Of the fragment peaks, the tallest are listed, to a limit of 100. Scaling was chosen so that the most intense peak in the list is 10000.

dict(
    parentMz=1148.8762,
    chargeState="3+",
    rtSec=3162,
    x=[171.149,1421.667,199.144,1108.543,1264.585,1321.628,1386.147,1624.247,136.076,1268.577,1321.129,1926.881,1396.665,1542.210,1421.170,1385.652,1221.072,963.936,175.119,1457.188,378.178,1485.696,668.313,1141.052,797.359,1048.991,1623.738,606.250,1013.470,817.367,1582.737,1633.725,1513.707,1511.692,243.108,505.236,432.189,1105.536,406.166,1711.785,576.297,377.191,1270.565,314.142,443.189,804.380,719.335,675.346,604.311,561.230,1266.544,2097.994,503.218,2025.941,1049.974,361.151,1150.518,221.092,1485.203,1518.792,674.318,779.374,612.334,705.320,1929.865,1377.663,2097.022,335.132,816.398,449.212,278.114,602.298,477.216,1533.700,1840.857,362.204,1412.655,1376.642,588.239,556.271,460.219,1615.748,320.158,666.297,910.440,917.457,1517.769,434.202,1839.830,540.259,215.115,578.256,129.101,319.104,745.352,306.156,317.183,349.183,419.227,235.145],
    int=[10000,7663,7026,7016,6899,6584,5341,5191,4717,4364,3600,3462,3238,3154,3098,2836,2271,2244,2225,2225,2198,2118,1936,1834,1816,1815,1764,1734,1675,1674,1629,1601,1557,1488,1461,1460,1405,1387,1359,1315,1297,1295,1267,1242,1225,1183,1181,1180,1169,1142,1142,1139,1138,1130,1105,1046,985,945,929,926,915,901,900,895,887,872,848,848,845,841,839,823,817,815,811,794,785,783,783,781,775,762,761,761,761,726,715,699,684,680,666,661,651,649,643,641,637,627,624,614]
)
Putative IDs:
  VVYGGGAAEISC[Carbamidomethyl]ALAVSQEADKC[Carbamidomethyl]PTLEQYAMR (almost certain)
Molecular formula: C146H234N40O50S3
Error: -2.7 ppm
Intensity explained: 75%
Backbone bonds with an ion: 28 of 31
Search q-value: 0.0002
Protein: T-complex protein 1 subunit epsilon (CCT5, F1MWD3)
Protein's organism: Bos taurus
Observed mass: 3443.607 Da
Order taken from the database: G6-A7, P24-T25
Matched peaks:
136.08 Y immonium
171.15 a2
175.12 y1
199.14 b2
221.09 int(YG)
243.11 int(GGGA)
278.11 int(YGG)
306.16 y2
319.10 int(SC[Carbamidomethyl]A)
320.16 int(VYG)
335.13 int(YGGG)
361.15 int(ISC[Carbamidomethyl])
362.20 b3
377.19 y3
419.23 b4
432.19 int(ISC[Carbamidomethyl]A)
540.26 y4
604.31 b7
668.31 y5
675.35 b8
797.36 y6
804.38 b9
910.44 y7
917.46 b10
963.94 y16(2+)
1013.47 y17(2+)
1048.99 y18(2+)
1105.54 y19(2+)
1108.54 y9
1141.05 y20(2+)
1221.07 y21(2+)
1264.59 y22(2+)
1268.58 y10
1321.13 y23(2+)
1321.63 y23(2+) iso1
1376.64 y24-H2O(2+)
1385.65 y24(2+)
1386.15 y24(2+) iso1
1396.67 y11
1412.66 y25-NH3(2+)
1421.17 y25(2+)
1421.67 y25(2+) iso1
1485.20 y27(2+)
1485.70 y27(2+) iso1
1511.69 y12
1513.71 y28(2+)
1518.79 b16
1533.70 y29-NH3(2+)
1542.21 y29(2+)
1582.74 y13
1623.74 y30(2+)
1624.25 y30(2+) iso1
1711.79 y14
1839.83 y15
1926.88 y16
2025.94 y17

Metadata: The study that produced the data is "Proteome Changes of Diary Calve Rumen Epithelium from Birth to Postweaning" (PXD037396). The analysed material came from Bos taurus. Recorded for this sample: strain: Holstein; material: rumen epithelium. Protein cleavage by trypsin. Instrument: Q Exactive HF (fragmentation by HCD).